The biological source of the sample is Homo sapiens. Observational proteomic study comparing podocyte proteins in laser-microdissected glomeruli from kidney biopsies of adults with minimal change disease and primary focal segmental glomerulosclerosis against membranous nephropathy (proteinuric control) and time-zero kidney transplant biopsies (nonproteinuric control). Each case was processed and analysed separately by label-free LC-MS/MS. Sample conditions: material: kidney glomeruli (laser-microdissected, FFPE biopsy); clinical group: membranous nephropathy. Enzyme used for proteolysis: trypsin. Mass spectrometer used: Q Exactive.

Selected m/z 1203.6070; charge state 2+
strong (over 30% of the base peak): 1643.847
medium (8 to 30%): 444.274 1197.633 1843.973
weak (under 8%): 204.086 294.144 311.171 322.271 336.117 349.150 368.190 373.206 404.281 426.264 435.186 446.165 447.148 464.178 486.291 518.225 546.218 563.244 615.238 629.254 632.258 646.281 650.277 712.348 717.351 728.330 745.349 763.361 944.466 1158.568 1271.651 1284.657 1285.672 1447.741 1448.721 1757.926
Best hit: QGYDVSIPVYSPLSAEVDLPEK
Est. probability: 0.90
Runners-up: none in contention
PTMs: none; Monoisotopic mass: 2405.2002 Da; Precursor error: -0.3 ppm; Explained intensity: 64%; Backbone bonds with an ion: 10 of 21; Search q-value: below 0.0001; Taxon: Homo sapiens
Annotation: 373.206 [y3 +PEK], 486.291 [y4 +L], 1197.633 [y11], 1284.657 [y12 +S], 1447.741 [y13 +Y], 1643.847 [y15 +PV], 1843.973 [y17 +SI], 349.150 [b3 +QGY], 464.178 [b4 +D], 563.244 [b5 +V], 650.277 [b6 +S], 763.361 [b7 +I], 446.165 [b4-18], 447.148 [b4-17], 546.218 [b5-17], 632.258 [b6-18], 745.349 [b7-18], 336.117 [int(GYD)], 435.186 [int(GYDV)]